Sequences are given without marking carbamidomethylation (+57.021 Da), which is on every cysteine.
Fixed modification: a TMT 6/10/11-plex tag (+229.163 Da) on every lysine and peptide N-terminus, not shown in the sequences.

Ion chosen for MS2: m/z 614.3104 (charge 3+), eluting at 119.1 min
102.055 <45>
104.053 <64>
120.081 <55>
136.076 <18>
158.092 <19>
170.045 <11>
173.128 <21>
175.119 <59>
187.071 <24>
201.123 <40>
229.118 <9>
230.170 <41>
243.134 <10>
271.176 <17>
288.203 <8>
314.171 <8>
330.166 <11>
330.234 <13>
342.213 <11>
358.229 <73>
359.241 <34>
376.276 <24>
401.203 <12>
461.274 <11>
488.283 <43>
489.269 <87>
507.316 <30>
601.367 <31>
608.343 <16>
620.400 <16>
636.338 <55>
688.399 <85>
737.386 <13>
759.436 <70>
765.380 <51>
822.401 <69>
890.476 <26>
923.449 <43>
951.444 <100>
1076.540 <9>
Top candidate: QMFEGEMASLEALR
Confidence: very strong
Modified residues: only the fixed ones; Formula: C76[13C]4H130N19[15N]O25S2; Calculated mass: 1839.9062 Da; Matched intensity: 92%; Backbone bonds with an ion: 13 of 13; Protein match: Fructosamine-3-kinase (Fn3k, Q9ER35); Neutral mass: 1839.909 Da; Residues the ladder does not order: none
Identified fragments: y1 = 175.119; y2 = 288.203; y3 = 359.241; y4 = 488.283; y5 = 601.367; y6 = 688.399; y7 = 759.436; y8 = 890.476; y10 = 1076.540; b1 = 358.229; b2 = 489.269; b3 = 636.338; b4 = 765.380; b5 = 822.401; b6 = 951.444; y1-NH3 = 158.092; y2-NH3 = 271.176; y3-NH3 = 342.213; a1 = 330.234; a2 = 461.274; a3 = 608.343; a4 = 737.386; a6 = 923.449; internal SL-CO = 173.128; internal EG = 187.071; internal SL = 201.123; internal LE = 243.134; internal LEA = 314.171; internal SLE = 330.166; internal ASLE = 401.203; immonium E = 102.055; immonium M = 104.053; immonium F = 120.081; intact tag = 230.170

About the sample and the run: This one is from Mus musculus. Recorded for this sample: material: heart; mixed conditions: sexes and strains or genotypes in one TMT set; fraction: 3. Proteolysis was carried out with trypsin. The instrument in this experiment was Q Exactive HF; ions were fragmented by HCD.